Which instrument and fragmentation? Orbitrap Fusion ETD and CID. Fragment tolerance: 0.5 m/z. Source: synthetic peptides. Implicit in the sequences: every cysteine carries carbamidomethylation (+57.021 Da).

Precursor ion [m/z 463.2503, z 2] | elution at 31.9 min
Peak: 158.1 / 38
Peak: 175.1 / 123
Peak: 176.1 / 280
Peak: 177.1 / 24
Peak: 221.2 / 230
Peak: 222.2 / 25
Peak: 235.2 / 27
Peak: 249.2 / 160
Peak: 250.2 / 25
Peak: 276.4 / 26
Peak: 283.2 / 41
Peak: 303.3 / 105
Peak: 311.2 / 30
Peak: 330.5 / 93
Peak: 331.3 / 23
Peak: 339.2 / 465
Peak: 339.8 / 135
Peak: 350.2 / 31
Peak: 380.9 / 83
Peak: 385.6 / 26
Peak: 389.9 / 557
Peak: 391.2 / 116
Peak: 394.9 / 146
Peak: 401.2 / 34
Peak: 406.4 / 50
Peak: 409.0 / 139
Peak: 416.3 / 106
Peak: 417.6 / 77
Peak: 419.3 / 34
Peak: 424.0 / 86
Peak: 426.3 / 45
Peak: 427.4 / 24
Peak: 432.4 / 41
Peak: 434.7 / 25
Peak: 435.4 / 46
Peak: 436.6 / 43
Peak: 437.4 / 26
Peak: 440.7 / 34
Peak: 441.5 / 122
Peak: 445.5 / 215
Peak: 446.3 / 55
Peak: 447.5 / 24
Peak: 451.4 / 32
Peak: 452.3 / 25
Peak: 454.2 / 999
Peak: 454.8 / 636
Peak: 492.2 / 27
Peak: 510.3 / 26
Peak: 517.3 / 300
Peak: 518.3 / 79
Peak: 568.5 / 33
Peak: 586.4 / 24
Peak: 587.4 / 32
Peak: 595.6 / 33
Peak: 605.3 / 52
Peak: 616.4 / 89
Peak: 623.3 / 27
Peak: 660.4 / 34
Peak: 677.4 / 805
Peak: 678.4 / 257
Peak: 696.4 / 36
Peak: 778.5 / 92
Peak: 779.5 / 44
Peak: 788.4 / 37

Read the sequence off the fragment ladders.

At charge 2+, a precursor m/z of 463.2503 gives a neutral mass of 924.486 Da.

Series: y; read from: C-terminus; start: water plus a proton (19.018):
y1 175.1: +156.1 = R
y2 303.3: +128.2 = K/Q
y3 416.3: +113.0 = L/I
y4 517.3: +101.0 = T
y5 677.4: +160.1 = C(+57.02)
y6 778.5: +101.1 = T
The gap from the last y ion to the whole peptide (MH+) is 147.0, which corresponds to F

b series, N-terminal residue first, counted from a proton (1.007):
b2 249.2: +248.2 = tentatively F + T, or M(+15.99) + T, order unknown
b4 510.3: +261.1 = tentatively C(+57.02) + T, or F + N, or M(+15.99) + N, order unknown
b5 623.3: +113.0 = L/I
Subtracting water and the last b ion from MH+: 284.2 = tentatively F + H, or H + M(+15.99), or K/Q + R, order unknown

With a calculated mass of 924.485 Da, FTCTIKR is the matched peptide. These steps cannot tell L from I or K from Q.

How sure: 99%
Fragment annotation: 158.1 -> y1-NH3+, 175.1 -> y1+, 221.2 -> a2+, 249.2 -> b2+, 303.3 -> y2+, 339.2 -> y5++, 380.9 -> y6-H2O++, 389.9 -> y6++, 391.2 -> b3-H2O+, 416.3 -> y3+, 454.2 -> precursor-H2O++, 492.2 -> b4-H2O+, 510.3 -> b4+, 517.3 -> y4+, 518.3 -> y4+ iso1, 605.3 -> b5-H2O+, 623.3 -> b5+, 660.4 -> y5-NH3+, 677.4 -> y5+, 678.4 -> y5+ iso1, 778.5 -> y6+, 779.5 -> y6+ iso1